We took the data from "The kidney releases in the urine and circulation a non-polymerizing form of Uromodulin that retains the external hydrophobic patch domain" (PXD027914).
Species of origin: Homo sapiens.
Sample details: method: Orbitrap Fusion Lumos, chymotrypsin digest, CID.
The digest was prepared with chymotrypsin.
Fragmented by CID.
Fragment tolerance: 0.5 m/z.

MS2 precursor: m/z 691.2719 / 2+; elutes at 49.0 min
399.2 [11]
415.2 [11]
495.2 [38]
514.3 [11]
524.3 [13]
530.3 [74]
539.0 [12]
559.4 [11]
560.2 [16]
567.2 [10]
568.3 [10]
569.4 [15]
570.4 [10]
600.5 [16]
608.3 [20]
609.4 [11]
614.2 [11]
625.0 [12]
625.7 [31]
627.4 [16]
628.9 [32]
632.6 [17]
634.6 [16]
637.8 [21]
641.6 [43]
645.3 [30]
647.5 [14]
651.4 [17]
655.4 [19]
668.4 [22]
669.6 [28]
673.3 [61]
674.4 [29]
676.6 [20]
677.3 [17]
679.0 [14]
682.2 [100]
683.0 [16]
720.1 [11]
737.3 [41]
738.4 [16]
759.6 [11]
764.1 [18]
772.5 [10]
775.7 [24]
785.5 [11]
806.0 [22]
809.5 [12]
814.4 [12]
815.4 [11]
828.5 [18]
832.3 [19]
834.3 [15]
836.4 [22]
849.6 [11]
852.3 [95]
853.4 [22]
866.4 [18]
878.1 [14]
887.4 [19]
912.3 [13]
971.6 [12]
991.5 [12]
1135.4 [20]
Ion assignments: 530.3: y(5) | 645.3: y(6) +D | 887.4: y(8) +NQ | 495.2: b(4) | 737.3: b(6) +NQ | 852.3: b(7) +D | 1135.4: b(10) +PAD | 682.2: precursor-18^2 | 738.4: b(6) 13C | 853.4: b(7) 13C
Shortlist:
#1 C[Carbamidomethyl]GNYNQDPADDL (confidence 90%)
Modifications: carbamidomethylation on C1
Elemental formula: C55H80N16O24S
Calculated monoisotopic mass: 1380.5252 Da
Intensity explained: 33%
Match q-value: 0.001